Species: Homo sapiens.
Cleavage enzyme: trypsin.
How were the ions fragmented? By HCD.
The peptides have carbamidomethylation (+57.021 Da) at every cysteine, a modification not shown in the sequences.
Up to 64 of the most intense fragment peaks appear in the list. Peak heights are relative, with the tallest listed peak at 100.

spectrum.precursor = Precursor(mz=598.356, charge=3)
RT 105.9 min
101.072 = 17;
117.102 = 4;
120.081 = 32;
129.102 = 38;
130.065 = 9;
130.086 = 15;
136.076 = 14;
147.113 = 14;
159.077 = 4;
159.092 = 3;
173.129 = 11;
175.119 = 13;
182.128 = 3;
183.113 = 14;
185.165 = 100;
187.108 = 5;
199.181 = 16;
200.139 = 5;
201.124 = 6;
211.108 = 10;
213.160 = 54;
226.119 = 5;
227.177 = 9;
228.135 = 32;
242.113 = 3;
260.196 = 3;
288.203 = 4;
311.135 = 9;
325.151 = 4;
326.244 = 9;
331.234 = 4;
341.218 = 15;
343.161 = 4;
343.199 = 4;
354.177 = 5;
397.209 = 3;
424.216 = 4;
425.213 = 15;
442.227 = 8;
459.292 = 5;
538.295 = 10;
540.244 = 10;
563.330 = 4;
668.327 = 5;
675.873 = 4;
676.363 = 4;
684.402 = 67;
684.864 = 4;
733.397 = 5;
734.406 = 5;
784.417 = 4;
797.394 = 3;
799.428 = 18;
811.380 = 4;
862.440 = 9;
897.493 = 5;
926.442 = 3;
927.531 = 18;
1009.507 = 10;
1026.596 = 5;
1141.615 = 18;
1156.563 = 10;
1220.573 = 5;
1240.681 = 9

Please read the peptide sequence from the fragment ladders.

The neutral mass is 1792.046 Da for the 3+ precursor at m/z 598.356.

y series, reading in from the C-terminus, initial value water plus a proton (19.018):
y1 147.113: +128.095 = K
y2 260.196: +113.083 = L/I
y3 331.234: +71.038 = A
y4 459.292: +128.058 = Q
y6 684.402: +225.110 = possibly P + Q (order not shown)
y7 799.428: +115.026 = D
y8 927.531: +128.103 = K
y9 1026.596: +99.065 = V
y10 1141.615: +115.019 = D
y11 1240.681: +99.066 = V
Gap from the last y ion to MH+: 552.37 = a stretch that the mass alone does not identify

b series (read from the N-terminus; start 1.007, a proton):
b2 213.160: +212.153 = possibly L/I + V (order not shown)
b3 326.244: +113.084 = L/I

Joining the ladders at b 326.244 and y 1240.681: 227.14 = possibly A + R, or L/I + N, or Q + V (order not shown)

Sequence with mass gaps: [gap 212.153]L[gap 227.14]VDVKD[gap 225.110]QALK. Leu and Ile weigh the same, so both are written L.

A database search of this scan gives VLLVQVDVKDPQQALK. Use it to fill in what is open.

Gap 212.153 -> VL (212.152)
Gap 227.14 -> VQ (227.127)
Gap 225.110 -> PQ (225.111)
Peptide mass: 1792.046 Da (calculated).

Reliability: 99%
Matched peaks: {"immonium Q": 101.07, "y1-H2O": 129.10, "y1-NH3": 130.09, "y1": 147.11, "a2": 185.17, "int. LL-CO": 199.18, "int. VQ-CO": 200.14, "b2": 213.16, "int. PQ": 226.12, "int. LL": 227.18, "int. VQ": 228.14, "y2": 260.20, "b3": 326.24, "y3": 331.23, "int. LVQ": 341.22, "int. QVD": 343.16, "int. DVK": 343.20, "int. PQQ": 354.18, "int. PQQA": 425.21, "int. VQVD": 442.23, "y4": 459.29, "int. PQQAL": 538.30, "y12-H2O++": 675.87, "y12-NH3++": 676.36, "y6": 684.40, "y13++": 734.41, "y7": 799.43, "y8": 927.53, "y9": 1026.60, "y10": 1141.62, "y11": 1240.68}